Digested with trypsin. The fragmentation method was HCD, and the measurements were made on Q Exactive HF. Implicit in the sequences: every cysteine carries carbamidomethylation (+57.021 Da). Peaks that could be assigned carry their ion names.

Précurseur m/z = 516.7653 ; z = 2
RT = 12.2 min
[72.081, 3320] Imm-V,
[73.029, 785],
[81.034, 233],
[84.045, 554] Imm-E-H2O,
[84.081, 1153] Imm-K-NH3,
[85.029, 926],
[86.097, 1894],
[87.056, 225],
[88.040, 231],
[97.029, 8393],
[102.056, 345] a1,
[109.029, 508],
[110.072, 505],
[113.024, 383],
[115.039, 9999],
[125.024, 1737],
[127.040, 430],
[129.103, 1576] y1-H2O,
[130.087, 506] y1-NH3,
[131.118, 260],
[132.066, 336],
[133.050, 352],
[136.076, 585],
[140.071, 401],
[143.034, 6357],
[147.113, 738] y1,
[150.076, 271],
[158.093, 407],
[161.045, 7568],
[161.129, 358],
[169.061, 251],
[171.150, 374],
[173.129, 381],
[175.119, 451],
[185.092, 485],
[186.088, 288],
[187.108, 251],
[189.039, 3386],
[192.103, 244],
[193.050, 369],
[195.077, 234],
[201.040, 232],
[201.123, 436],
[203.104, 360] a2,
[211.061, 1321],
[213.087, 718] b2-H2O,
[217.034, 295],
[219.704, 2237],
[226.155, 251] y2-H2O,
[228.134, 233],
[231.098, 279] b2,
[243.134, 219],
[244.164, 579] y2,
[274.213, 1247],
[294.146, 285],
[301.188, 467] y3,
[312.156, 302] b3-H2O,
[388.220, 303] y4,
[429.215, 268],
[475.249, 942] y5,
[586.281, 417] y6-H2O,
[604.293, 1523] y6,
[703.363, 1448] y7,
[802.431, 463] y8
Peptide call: ETVVESSGPK 0.99
Molecular formula: C43H73N11O18 | Theoretical neutral mass: 1031.5135 Da | Error: +2.5 ppm | Bonds covered: 8 of 9 | Residues the ladder does not order: E1-T2